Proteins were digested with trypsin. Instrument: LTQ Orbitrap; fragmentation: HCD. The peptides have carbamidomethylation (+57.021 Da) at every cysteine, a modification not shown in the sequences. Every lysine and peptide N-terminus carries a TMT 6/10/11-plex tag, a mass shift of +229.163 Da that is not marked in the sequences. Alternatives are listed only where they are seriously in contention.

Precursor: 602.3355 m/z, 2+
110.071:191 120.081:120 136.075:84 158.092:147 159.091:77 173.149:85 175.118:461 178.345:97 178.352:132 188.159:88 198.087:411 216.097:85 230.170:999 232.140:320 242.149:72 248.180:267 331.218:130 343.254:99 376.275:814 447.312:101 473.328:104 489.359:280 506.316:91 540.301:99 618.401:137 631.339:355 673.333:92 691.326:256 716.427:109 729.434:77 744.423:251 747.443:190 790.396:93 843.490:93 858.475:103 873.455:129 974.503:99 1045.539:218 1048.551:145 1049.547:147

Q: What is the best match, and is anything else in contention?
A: TWNLVEGR
Confidence in the match: 0.99

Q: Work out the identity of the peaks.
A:
y(1)+ 175.118
y(2)+ 232.140
y(7)+ 873.455
b(1)+ 331.218
b(3)+ 631.339
b(4)+ 744.423
b(5)+ 843.490
y(1)-NH3+ 158.092
a(4)+ 716.427
imm(W) 159.091
intact tag 230.170

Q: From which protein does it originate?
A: p21-activated protein kinase-interacting protein 1 (PAK1IP1, Q9NWT1, Homo sapiens), residues 149 to 156.

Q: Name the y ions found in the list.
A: y1, y2 and y7.

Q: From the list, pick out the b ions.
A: b1, b3, b4 and b5.